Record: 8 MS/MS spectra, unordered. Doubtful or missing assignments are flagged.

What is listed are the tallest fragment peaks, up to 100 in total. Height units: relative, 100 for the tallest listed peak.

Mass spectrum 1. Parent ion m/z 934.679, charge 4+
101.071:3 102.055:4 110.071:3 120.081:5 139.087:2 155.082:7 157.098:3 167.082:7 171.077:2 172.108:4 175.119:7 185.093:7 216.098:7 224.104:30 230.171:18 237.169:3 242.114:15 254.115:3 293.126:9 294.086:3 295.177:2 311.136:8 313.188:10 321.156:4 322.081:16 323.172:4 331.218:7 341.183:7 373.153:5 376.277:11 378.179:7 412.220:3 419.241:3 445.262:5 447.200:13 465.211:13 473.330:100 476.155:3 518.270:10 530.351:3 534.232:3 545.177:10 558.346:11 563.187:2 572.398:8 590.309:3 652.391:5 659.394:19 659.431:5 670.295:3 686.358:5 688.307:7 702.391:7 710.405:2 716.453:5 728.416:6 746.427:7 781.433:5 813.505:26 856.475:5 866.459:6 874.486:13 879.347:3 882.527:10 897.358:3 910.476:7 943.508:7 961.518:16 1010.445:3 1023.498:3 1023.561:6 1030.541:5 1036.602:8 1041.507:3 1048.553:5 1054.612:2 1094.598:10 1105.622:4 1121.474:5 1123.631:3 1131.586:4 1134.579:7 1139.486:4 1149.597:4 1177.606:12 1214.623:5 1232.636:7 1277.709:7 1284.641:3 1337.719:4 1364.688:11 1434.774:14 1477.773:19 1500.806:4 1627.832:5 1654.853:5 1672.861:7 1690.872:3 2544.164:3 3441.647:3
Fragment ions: 376.277 -> y1, 473.330 -> y2, 237.169 -> y2^2, 572.398 -> y3, 659.431 -> y4, 716.453 -> y5, 813.505 -> y6, 1134.579 -> y9, 331.218 -> b1, 445.262 -> b2, 558.346 -> b3, 659.394 -> b4, 746.427 -> b5, 874.486 -> b6, 961.518 -> b7, 1048.553 -> b8, 1149.597 -> b9, 1364.688 -> b11, 1477.773 -> b12, 882.527 -> y7-H3PO4, 1036.602 -> y9-H3PO4, 1123.631 -> y10-H3PO4, 1277.709 -> y12-H3PO4, 728.416 -> b5-H2O, 856.475 -> b6-H2O, 943.508 -> b7-H2O, 1030.541 -> b8-H2O, 1131.586 -> b9-H2O, 1232.636 -> b10-H2O, 530.351 -> a3, 155.082 -> PG internal, 157.098 -> SP-CO internal, 167.082 -> SP-H2O internal, 185.093 -> SP internal, 216.098 -> SQ internal, 224.104 -> PGS-H2O internal, 242.114 -> PGS internal, 322.081 -> PGS(+79.97) internal, 341.183 -> PGSV internal, 476.155 -> PGS(+79.97)PG internal, 563.187 -> PGS(+79.97)PGS internal, 101.071 -> imm. Q, 230.171 -> whole tag
Proposed sequence: (+229.16)-TNLTSQSSTTNLPGS(+79.97)PGS(+79.97)PGSPGSPGS(+79.97)PGSVPK(+229.16) (0.35) / (+229.16)-TNLTSQSSTTNLPGS(+79.97)PGSPGS(+79.97)PGSPGS(+79.97)PGSVPK(+229.16) (0.30) / (+229.16)-TNLTSQSSTTNLPGSPGS(+79.97)PGS(+79.97)PGSPGS(+79.97)PGSVPK(+229.16) (0.30)
The site of the modification is ambiguous.

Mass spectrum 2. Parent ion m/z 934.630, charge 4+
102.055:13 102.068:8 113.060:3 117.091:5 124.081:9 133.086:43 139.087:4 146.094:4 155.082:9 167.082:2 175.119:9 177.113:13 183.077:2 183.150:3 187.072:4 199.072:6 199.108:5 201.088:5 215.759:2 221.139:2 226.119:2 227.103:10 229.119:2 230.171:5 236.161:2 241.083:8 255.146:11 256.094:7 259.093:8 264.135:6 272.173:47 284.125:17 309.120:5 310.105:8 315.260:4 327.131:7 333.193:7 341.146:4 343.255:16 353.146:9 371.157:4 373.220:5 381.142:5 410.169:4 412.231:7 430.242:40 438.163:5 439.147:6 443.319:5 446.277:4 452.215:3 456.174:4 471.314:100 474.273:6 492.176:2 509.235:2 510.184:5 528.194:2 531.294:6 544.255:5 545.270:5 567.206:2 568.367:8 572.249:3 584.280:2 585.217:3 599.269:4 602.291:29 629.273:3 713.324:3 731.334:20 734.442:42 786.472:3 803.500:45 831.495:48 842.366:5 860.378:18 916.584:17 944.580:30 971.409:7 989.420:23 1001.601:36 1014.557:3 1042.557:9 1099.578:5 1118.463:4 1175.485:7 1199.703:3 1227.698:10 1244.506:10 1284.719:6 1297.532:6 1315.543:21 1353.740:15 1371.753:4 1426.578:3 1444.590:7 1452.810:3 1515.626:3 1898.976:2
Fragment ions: 175.119 -> y1, 272.173 -> y2, 373.220 -> y3, 430.242 -> y4, 545.270 -> y5, 602.291 -> y6, 731.334 -> y7, 860.378 -> y8, 989.420 -> y9, 1118.463 -> y10, 1175.485 -> y11, 343.255 -> b1, 471.314 -> b2, 568.367 -> b3, 1042.557 -> b7, 1099.578 -> b8, 255.146 -> y2-NH3, 412.231 -> y4-H2O, 264.135 -> y5-H2O^2, 584.280 -> y6-H2O, 713.324 -> y7-H2O, 842.366 -> y8-H2O, 971.409 -> y9-H2O, 1244.506 -> y12-H3PO4, 1315.543 -> y13-H3PO4, 1444.590 -> y14-H3PO4, 1515.626 -> y15-H3PO4, 734.442 -> b5-H3PO4, 831.495 -> b6-H3PO4, 944.580 -> b7-H3PO4, 1001.601 -> b8-H3PO4, 1227.698 -> b10-H3PO4, 1284.719 -> b11-H3PO4, 1371.753 -> b12-H3PO4, 315.260 -> a1, 443.319 -> a2, 1014.557 -> a7, 155.082 -> GP internal, 183.077 -> EA-H2O internal, 187.072 -> EG internal, 199.108 -> TP internal, 201.088 -> EA internal, 226.119 -> QP internal, 227.103 -> PE internal, 229.119 -> VE internal, 241.083 -> EE-H2O internal, 259.093 -> EE internal, 284.125 -> GPE internal, 341.146 -> GPEG internal, 371.157 -> PEGS internal, 572.249 -> PPS(+79.97)PL internal, 599.269 -> PEGSVE internal, 629.273 -> PPS(+79.97)PLG internal, 102.055 -> imm. E, 230.171 -> whole tag
Proposed sequence: (+229.16)-LQPPS(+79.97)PLGPEGSVEES(+79.97)EAEAS(+79.97)GEEEEGDGTPR (0.85) / (+229.16)-LQPPS(+79.97)PLGPEGS(+79.97)VEESEAEAS(+79.97)GEEEEGDGTPR (0.15)
The site of the modification is ambiguous.

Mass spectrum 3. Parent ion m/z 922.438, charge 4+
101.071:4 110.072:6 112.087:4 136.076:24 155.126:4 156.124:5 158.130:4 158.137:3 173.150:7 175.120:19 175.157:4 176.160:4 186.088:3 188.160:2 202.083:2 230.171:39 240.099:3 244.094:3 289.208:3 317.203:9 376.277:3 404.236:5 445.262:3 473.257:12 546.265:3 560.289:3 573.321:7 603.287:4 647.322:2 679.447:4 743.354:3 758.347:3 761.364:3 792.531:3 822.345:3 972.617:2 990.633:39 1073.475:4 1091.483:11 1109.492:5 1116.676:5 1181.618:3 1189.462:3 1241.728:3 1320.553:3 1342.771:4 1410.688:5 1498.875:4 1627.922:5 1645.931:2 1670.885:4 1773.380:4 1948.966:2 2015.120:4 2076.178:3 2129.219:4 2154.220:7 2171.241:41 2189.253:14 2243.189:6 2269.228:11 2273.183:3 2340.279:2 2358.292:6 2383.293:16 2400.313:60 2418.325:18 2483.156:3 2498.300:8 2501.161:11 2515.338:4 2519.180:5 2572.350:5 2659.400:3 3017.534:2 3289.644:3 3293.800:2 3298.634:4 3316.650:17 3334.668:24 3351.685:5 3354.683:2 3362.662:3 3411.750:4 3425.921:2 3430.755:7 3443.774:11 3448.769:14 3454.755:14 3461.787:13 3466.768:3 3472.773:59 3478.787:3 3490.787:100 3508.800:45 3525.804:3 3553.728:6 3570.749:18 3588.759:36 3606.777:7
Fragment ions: 175.120 -> y1, 679.447 -> y3, 792.531 -> y4, 990.633 -> y6, 2269.228 -> y15, 2498.300 -> y18, 317.203 -> b1, 404.236 -> b2, 972.617 -> y6-H2O, 1116.676 -> y8-H3PO4, 1342.771 -> y10-H3PO4, 1498.875 -> y11-H3PO4, 1627.922 -> y12-H3PO4, 2171.241 -> y15-H3PO4, 2400.313 -> y18-H3PO4, 3017.534 -> y25-H3PO4, 473.257 -> b3-H3PO4, 560.289 -> b4-H3PO4, 647.322 -> b5-H3PO4, 761.364 -> b6-H3PO4, 289.208 -> a1, 112.087 -> imm. R-NH3, 230.171 -> whole tag
Proposed sequence: (+229.16)-SSS(+79.97)SSNASGNGGDGK(+229.16)EERPEGS(+79.97)PTLFK(+229.16)R at M+1 (0.55) / (+229.16)-SSSS(+79.97)SNASGNGGDGK(+229.16)EERPEGS(+79.97)PTLFK(+229.16)R at M+1 (0.15) / (+229.16)-SSSSS(+79.97)NASGNGGDGK(+229.16)EERPEGS(+79.97)PTLFK(+229.16)R at M+1 (0.10)
The site of the modification is ambiguous.

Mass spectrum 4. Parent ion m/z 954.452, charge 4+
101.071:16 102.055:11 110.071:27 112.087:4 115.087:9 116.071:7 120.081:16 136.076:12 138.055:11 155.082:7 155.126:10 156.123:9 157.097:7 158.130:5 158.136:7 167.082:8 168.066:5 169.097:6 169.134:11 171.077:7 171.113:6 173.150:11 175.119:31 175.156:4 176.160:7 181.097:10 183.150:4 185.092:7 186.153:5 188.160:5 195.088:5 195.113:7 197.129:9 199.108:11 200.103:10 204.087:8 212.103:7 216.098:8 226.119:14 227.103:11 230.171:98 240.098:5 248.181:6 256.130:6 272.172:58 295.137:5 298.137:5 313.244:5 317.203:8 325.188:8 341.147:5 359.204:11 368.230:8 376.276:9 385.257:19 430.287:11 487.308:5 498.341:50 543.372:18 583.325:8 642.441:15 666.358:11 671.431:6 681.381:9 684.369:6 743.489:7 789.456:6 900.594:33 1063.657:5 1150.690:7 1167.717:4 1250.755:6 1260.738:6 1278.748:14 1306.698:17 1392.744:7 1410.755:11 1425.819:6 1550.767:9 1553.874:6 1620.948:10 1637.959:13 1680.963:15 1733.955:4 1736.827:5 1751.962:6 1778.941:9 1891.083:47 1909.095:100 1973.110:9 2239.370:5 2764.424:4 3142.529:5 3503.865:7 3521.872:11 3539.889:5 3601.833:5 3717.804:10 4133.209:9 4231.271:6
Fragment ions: 175.119 -> y1, 272.172 -> y2, 359.204 -> y3, 684.369 -> y6, 317.203 -> b1, 430.287 -> b2, 543.372 -> b3, 642.441 -> b4, 743.489 -> b5, 666.358 -> y6-H2O, 1973.110 -> b17-H3PO4, 110.071 -> imm. H, 112.087 -> imm. R-NH3, 230.171 -> whole tag
Proposed sequence: (+229.16)-SLIVTSSTSPTLPRPHS(+79.97)PLHGHT(+79.97)GNS(+79.97)PLDSPR (0.20) / (+229.16)-SLIVTSSTS(+79.97)PTLPRPHSPLHGHT(+79.97)GNS(+79.97)PLDSPR (0.20) / (+229.16)-SLIVTS(+79.97)STSPTLPRPHSPLHGHT(+79.97)GNS(+79.97)PLDSPR (0.10) / (+229.16)-SLIVTSS(+79.97)TSPTLPRPHSPLHGHT(+79.97)GNS(+79.97)PLDSPR (0.10)
The site of the modification is ambiguous.

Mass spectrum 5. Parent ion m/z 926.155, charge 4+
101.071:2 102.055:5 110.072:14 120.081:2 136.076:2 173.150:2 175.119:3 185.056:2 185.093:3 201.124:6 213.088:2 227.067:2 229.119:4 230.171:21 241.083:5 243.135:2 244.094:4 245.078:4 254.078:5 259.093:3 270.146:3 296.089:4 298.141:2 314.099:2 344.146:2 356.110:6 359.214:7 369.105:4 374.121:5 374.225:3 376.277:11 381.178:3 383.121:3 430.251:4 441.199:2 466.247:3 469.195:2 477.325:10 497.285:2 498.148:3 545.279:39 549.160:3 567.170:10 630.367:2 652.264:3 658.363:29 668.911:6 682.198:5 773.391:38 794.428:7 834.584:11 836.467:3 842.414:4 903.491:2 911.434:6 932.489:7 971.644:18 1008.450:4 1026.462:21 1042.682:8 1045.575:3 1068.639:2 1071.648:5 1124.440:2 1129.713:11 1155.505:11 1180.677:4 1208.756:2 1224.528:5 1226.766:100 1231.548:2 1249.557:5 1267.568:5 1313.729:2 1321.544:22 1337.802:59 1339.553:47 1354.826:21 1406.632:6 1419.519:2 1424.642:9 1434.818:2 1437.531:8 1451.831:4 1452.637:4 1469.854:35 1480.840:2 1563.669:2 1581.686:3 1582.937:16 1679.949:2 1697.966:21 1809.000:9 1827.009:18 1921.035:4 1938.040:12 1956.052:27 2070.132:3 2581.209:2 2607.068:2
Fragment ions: 376.277 -> y1, 477.325 -> y2, 834.584 -> y3, 971.644 -> y4, 1042.682 -> y5, 1129.713 -> y6, 1226.766 -> y7, 1354.826 -> y8, 1469.854 -> y9, 1582.937 -> y10, 1697.966 -> y11, 1827.009 -> y12, 1956.052 -> y13, 359.214 -> b1, 430.251 -> b2, 545.279 -> b3, 658.363 -> b4, 773.391 -> b5, 1208.756 -> y7-H2O, 1337.802 -> y8-NH3, 668.911 -> y8-H2O^2, 1451.831 -> y9-H2O, 1679.949 -> y11-H2O, 1809.000 -> y12-H2O, 1938.040 -> y13-H2O, 842.414 -> b6-H3PO4, 1124.440 -> b8-H3PO4, 630.367 -> a4, 185.093 -> PS internal, 201.124 -> DI-CO internal, 227.067 -> DE-H2O internal, 229.119 -> DI internal, 241.083 -> EE-H2O internal, 243.135 -> IE internal, 244.094 -> DQ internal, 245.078 -> DE internal, 259.093 -> EE internal, 344.146 -> DID internal, 356.110 -> EED-H2O internal, 374.121 -> EED internal, 101.071 -> imm. Q, 102.055 -> imm. E, 110.072 -> imm. H, 230.171 -> whole tag
Proposed sequence: (+229.16)-EADIDS(+79.97)S(+79.97)DES(+79.97)DIEEDIDQPSAHK(+229.16)TK(+229.16) (0.95)

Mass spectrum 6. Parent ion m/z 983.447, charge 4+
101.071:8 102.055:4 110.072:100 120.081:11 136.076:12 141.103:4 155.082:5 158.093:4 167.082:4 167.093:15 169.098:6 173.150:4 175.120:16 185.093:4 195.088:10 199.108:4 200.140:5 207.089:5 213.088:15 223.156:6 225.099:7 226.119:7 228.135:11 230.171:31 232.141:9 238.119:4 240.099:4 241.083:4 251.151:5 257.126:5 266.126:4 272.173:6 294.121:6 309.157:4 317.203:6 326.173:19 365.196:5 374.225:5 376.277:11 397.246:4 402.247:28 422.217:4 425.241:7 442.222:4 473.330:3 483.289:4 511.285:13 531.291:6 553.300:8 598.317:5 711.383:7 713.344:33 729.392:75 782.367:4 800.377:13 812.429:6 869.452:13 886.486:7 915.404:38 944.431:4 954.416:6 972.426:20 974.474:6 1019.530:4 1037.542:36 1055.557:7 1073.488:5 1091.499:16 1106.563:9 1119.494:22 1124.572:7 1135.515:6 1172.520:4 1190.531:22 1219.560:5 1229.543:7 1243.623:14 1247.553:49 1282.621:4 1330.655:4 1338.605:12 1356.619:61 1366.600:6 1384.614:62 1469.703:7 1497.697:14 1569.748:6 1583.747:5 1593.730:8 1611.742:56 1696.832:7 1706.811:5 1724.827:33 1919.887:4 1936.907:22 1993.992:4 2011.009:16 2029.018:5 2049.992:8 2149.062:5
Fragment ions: 175.120 -> y1, 232.141 -> y2, 402.247 -> y4, 531.291 -> y5, 729.392 -> y7, 365.196 -> y7^2, 1055.557 -> y11, 1073.488 -> y30^3, 317.203 -> b1, 374.225 -> b2, 511.285 -> b3, 598.317 -> b4, 713.344 -> b5, 800.377 -> b6, 915.404 -> b7, 972.426 -> b8, 1119.494 -> b9, 1190.531 -> b10, 1247.553 -> b11, 1384.614 -> b12, 1497.697 -> b13, 1611.742 -> b14, 1724.827 -> b15, 1936.907 -> b17, 2049.992 -> b18, 2149.062 -> b19, 158.093 -> y1-NH3, 711.383 -> y7-H2O, 812.429 -> y8-H2O, 869.452 -> y9-H2O, 1037.542 -> y11-H2O, 1124.572 -> y12-H3PO4, 782.367 -> b6-H2O, 954.416 -> b8-H2O, 1172.520 -> b10-H2O, 1229.543 -> b11-H2O, 1366.600 -> b12-H2O, 1593.730 -> b14-H2O, 1706.811 -> b15-H2O, 1919.887 -> b17-NH3, 483.289 -> a3, 944.431 -> a8, 1091.499 -> a9, 1219.560 -> a11, 1356.619 -> a12, 1469.703 -> a13, 1583.747 -> a14, 1696.832 -> a15, 141.103 -> PA-CO internal, 167.093 -> GH-CO internal, 169.098 -> PA internal, 185.093 -> PD-CO internal, 195.088 -> GH internal, 199.108 -> TP internal, 200.140 -> IN-CO internal, 207.089 -> HS-H2O internal, 213.088 -> PD internal, 223.156 -> HI-CO internal, 225.099 -> HS internal, 226.119 -> PAG internal, 228.135 -> IN internal, 251.151 -> HI internal, 257.126 -> QQ internal, 266.126 -> AGH internal, 326.173 -> LPD internal, 422.217 -> GHIN internal, 425.241 -> PDLV internal, 553.300 -> PDLVQ internal, 101.071 -> imm. Q, 102.055 -> imm. E, 110.072 -> imm. H, 120.081 -> imm. F, 230.171 -> whole tag
Proposed sequence: (+229.16)-SGHSDSN(+0.98)GFAGHINLPDLVQQS(+79.97)HS(+79.97)PAGTPTEGLGR (0.90)

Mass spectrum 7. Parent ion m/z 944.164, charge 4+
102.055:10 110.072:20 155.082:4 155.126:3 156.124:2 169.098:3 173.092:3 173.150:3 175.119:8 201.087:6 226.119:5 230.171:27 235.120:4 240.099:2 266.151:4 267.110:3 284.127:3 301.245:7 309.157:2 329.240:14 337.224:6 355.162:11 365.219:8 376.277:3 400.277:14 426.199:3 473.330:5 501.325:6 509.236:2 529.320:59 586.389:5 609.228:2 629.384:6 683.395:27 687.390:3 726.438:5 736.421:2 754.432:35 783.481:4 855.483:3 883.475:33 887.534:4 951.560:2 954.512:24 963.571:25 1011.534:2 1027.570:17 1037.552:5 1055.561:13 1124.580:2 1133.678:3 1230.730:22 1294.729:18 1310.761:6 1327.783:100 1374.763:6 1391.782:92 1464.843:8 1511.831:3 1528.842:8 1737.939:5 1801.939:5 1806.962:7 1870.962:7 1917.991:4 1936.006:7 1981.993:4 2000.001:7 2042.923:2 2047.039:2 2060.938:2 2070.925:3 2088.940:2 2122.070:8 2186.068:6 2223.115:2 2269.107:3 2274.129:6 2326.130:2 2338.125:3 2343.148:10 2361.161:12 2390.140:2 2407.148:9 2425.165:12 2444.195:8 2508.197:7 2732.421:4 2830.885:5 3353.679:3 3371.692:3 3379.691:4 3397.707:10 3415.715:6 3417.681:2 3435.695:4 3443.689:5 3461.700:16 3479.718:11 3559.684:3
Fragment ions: 175.119 -> y1, 783.481 -> y4, 1027.570 -> y6, 1294.729 -> y9, 1391.782 -> y10, 1528.842 -> y11, 1801.939 -> y14, 329.240 -> b1, 400.277 -> b2, 529.320 -> b3, 683.395 -> b5, 754.432 -> b6, 883.475 -> b7, 954.512 -> b8, 1055.561 -> b9, 963.571 -> y6-CH4SO, 1133.678 -> y8-CH4SO, 1230.730 -> y9-CH4SO, 1327.783 -> y10-CH4SO, 1374.763 -> y10-NH3, 1464.843 -> y11-CH4SO, 1737.939 -> y14-CH4SO, 1870.962 -> y15-H3PO4, 2000.001 -> y16-H3PO4, 2186.068 -> y18-H3PO4, 736.421 -> b6-H2O, 1037.552 -> b9-H2O, 1124.580 -> b10-H3PO4, 301.245 -> a1, 501.325 -> a3, 726.438 -> a6, 855.483 -> a7, 155.082 -> PG internal, 169.098 -> PA internal, 173.092 -> AT internal, 201.087 -> AE internal, 226.119 -> PGA internal, 235.120 -> HP internal, 266.151 -> PPA internal, 267.110 -> EH internal, 284.127 -> EPG internal, 355.162 -> AEPG internal, 365.219 -> PPAV internal, 426.199 -> PGAEA internal, 102.055 -> imm. E, 110.072 -> imm. H, 230.171 -> whole tag
Proposed sequence: (+229.16)-VAEPGAEATS(+79.97)S(+79.97)TGEES(+79.97)GSEHPPAVPM(+15.99)HNK(+229.16)R (0.40) / (+229.16)-VAEPGAEATSS(+79.97)T(+79.97)GEES(+79.97)GSEHPPAVPM(+15.99)HNK(+229.16)R (0.35) / (+229.16)-VAEPGAEATS(+79.97)ST(+79.97)GEES(+79.97)GSEHPPAVPM(+15.99)HNK(+229.16)R (0.15)
The site of the modification is ambiguous.

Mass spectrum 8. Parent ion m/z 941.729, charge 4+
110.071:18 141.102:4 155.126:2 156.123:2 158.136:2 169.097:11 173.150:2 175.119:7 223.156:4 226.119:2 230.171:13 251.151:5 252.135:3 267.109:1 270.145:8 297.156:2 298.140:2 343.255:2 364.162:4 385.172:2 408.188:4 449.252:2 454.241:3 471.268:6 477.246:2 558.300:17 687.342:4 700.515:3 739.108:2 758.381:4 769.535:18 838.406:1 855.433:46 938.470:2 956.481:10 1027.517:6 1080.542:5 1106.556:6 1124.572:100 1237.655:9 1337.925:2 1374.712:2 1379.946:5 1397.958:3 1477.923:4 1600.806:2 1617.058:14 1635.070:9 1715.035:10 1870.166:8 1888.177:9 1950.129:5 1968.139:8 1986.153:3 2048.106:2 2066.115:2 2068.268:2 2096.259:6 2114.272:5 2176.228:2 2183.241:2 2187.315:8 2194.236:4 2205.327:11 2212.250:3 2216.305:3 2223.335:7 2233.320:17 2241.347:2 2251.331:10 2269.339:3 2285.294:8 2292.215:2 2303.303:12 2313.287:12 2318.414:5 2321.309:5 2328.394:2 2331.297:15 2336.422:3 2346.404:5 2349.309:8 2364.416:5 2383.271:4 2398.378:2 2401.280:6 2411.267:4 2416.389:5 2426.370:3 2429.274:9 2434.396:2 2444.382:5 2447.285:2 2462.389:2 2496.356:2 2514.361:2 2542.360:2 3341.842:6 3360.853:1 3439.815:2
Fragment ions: 175.119 -> y1, 471.268 -> y4, 558.300 -> y5, 687.342 -> y6, 758.381 -> y7, 855.433 -> y8, 956.481 -> y9, 1027.517 -> y10, 1124.572 -> y11, 1237.655 -> y12, 1374.712 -> y13, 1600.806 -> y15, 343.255 -> b1, 700.515 -> b2, 1477.923 -> b6, 454.241 -> y4-NH3, 838.406 -> y8-NH3, 938.470 -> y9-H2O, 1106.556 -> y11-H2O, 769.535 -> b3-H3PO4, 1379.946 -> b6-H3PO4, 1635.070 -> b9-H3PO4, 1715.035 -> b9-H2O, 2066.115 -> b12-H3PO4, 2292.215 -> b14-H3PO4, 2429.274 -> b15-H3PO4, 2542.360 -> b16-H3PO4, 141.102 -> PA-CO internal, 169.097 -> PA internal, 223.156 -> HL-CO internal, 251.151 -> HL internal, 252.135 -> PAT-H2O internal, 267.109 -> EH internal, 270.145 -> PAT internal, 297.156 -> PAQ internal, 298.140 -> PAE internal, 364.162 -> PEH internal, 385.172 -> PAES internal, 477.246 -> PEHL internal, 110.071 -> imm. H, 230.171 -> whole tag
Proposed sequence: (+229.16)-LK(+229.16)S(+79.97)PK(+229.16)RPASPS(+79.97)S(+79.97)PEHLPATPAESPAQR (0.45) / (+229.16)-LK(+229.16)S(+79.97)PK(+229.16)RPAS(+79.97)PSS(+79.97)PEHLPATPAESPAQR (0.40) / (+229.16)-LK(+229.16)S(+79.97)PK(+229.16)RPAS(+79.97)PS(+79.97)SPEHLPATPAESPAQR (0.10)
The site of the modification is ambiguous.

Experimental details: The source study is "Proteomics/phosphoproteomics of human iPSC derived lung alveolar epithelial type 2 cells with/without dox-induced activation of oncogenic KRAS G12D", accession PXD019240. The sample comes from Homo sapiens. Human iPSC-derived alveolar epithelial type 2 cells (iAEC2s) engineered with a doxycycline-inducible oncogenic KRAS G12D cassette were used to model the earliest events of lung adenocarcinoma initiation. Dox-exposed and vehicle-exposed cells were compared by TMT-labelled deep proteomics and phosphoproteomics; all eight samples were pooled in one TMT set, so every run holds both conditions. Enzymatic digestion was performed using trypsin. Measured on Q Exactive HF-X. Charge deconvolution was applied to those fragments whose charge was readable.